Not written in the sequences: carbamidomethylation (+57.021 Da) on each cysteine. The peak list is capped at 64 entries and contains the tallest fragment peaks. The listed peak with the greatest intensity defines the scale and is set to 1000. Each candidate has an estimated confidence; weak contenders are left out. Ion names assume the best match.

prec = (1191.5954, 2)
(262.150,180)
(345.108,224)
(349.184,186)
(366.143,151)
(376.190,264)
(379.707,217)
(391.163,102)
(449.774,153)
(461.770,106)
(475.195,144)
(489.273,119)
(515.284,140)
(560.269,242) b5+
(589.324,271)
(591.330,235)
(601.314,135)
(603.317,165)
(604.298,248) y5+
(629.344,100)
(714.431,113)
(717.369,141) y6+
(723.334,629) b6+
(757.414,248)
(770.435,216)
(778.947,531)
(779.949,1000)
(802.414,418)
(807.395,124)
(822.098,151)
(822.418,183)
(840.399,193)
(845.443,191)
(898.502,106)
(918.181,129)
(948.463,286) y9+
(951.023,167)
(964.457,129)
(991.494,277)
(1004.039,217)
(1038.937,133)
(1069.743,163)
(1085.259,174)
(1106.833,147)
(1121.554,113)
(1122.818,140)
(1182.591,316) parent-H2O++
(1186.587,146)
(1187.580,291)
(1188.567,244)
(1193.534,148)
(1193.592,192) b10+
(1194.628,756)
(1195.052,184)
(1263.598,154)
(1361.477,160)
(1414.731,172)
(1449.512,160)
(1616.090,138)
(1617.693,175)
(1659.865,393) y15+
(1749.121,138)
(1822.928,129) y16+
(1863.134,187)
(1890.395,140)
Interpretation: EFSPVYPLM[Oxidation]LQIGSSLTQENL
Confidence: 0.90
Close rivals: nothing close
Modified residues: oxidation on M9; Molecular formula: C107H168N24O35S; Monoisotopic mass: 2381.1825 Da; Explained intensity: 19%; Residues the ladder does not order: E1-V5, P7-L10, Q11-I12, G13-S15, T17-L21

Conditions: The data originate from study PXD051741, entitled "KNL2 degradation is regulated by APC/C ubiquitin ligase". This one is from Arabidopsis thaliana. Sample conditions: extract: IgG bead affinity purification, in-gel tryptic digest. The sample was digested using trypsin. Which instrument? maXis.